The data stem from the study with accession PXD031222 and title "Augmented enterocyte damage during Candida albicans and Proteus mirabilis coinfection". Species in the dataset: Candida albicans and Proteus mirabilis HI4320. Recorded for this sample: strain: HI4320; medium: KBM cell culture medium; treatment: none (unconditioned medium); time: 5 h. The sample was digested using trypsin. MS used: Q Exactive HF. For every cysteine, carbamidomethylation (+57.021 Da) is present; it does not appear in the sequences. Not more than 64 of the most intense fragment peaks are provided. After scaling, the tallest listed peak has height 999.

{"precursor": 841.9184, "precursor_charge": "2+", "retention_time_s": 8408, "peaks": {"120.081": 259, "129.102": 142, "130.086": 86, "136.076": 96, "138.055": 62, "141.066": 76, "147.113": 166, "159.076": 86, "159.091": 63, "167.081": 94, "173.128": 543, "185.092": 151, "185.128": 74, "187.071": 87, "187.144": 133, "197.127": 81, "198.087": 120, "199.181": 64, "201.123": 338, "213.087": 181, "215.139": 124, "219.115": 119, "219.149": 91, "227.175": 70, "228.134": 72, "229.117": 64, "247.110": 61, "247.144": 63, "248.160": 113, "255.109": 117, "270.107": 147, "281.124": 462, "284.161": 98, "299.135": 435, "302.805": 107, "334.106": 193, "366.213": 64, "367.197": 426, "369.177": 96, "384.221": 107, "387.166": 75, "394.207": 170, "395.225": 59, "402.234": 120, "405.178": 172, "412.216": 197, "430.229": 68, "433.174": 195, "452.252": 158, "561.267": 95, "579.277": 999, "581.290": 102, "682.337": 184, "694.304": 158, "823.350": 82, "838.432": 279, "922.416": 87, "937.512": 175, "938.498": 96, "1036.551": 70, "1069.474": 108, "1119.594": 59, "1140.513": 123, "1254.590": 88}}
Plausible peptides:
- GGTTIIAFVEDPDGYK (0.99)
Elemental formula: C76H115N17O26
Theoretical neutral mass: 1681.8199 Da
Intensity explained: 42%
Observed mass: 1681.822 Da
Residues whose order the peaks leave open: G1-I5, P12-D13, G14-Y15
Annotated peaks: 120.081 -> imm(F); 129.102 -> y1-H2O; 130.086 -> y1-NH3; 136.076 -> imm(Y); 147.113 -> y1; 198.087 -> b3-H2O; 270.107 -> internal PDG; 299.135 -> b4-H2O; 367.197 -> y3; 402.234 -> a5; 412.216 -> b5-H2O; 430.229 -> b5; 433.174 -> internal PDGY; 561.267 -> y5-H2O; 579.277 -> y5; 694.304 -> y6; 823.350 -> y7; 922.416 -> y8; 1069.474 -> y9; 1140.513 -> y10